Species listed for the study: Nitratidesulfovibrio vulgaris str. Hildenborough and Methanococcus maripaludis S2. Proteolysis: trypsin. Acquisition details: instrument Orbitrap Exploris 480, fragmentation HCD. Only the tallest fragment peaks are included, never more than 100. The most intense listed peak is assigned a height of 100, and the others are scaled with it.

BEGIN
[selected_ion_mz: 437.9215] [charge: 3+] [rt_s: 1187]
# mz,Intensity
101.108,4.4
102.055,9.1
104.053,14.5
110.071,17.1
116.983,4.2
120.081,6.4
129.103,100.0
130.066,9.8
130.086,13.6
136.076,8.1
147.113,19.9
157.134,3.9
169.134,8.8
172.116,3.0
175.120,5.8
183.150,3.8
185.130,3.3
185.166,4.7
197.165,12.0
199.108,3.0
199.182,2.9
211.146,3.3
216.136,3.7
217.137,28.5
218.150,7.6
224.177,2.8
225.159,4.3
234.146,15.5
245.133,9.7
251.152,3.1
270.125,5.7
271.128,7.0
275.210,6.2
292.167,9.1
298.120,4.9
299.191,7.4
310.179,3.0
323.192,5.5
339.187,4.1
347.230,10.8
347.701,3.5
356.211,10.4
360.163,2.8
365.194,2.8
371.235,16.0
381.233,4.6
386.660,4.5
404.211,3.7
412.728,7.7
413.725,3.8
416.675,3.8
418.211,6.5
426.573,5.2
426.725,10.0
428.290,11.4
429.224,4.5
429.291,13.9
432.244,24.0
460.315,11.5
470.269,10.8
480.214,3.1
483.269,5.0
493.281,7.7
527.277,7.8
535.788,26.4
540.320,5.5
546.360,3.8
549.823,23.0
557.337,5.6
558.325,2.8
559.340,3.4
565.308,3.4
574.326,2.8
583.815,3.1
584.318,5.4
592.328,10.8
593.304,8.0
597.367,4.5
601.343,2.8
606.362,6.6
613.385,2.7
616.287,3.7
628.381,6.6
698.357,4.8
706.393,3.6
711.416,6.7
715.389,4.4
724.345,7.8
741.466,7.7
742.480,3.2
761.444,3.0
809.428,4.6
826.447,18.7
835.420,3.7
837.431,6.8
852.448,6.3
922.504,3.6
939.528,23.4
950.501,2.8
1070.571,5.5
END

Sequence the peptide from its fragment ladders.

With a charge of 3+, the precursor at m/z 437.9215 amounts to 1310.743 Da as a neutral molecule.

y ladder as read from the C-terminus, with water plus a proton (19.018) as the base:
y1 147.113: +128.095 = K
y2 234.146: +87.033 = S
y3 347.230: +113.084 = L/I
y4 460.315: +113.085 = L/I
y5 597.367: +137.052 = H
y6 711.416: +114.049 = N
y7 826.447: +115.031 = D
y8 939.528: +113.081 = L/I
y9 1070.571: +131.043 = M
From the end of the y ladder to the whole peptide (MH+): 241.18 = a gap that may be K + L/I (this step gives no order)

Start at 1.007 (a proton) and follow the b series from the N-terminus:
b ion 601.343: +600.336 = an unread stretch
b ion 715.389: +114.046 = N
b ion 852.448: +137.059 = H

These singly charged ions give only part of the sequence: [gap 241.18]MLDNHLLSK. I and L are not distinguished.

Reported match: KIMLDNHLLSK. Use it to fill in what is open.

241.18 = KI (calculated 241.179)
Peptide mass: 1310.738 Da (calculated).

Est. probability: 0.99
Peak assignments:
101.108,a1
104.053,immonium M
110.071,immonium H
129.103,y1-H2O
130.086,y1-NH3
147.113,y1
216.136,y2-H2O
217.137,IM-CO internal
224.177,b2-H2O
225.159,b2-NH3
234.146,y2
245.133,IM internal
251.152,HL internal
292.167,b5-H2O++
299.191,y5++
347.230,y3
347.701,y6-NH3++
356.211,y6++
360.163,MLD internal
365.194,NHL internal
413.725,y7++
418.211,b7-NH3++
426.725,b7++
432.244,precursor-NH3+++
460.315,y4
470.269,y8++
483.269,b8++
527.277,y9-NH3++
535.788,y9++
574.326,b10-H2O++
583.815,y10-NH3++
584.318,b5-NH3
592.328,y10++
597.367,y5
601.343,b5
698.357,b6-NH3
711.416,y6
715.389,b6
809.428,y7-NH3
826.447,y7
835.420,b7-NH3
852.448,b7
922.504,y8-NH3
939.528,y8
1070.571,y9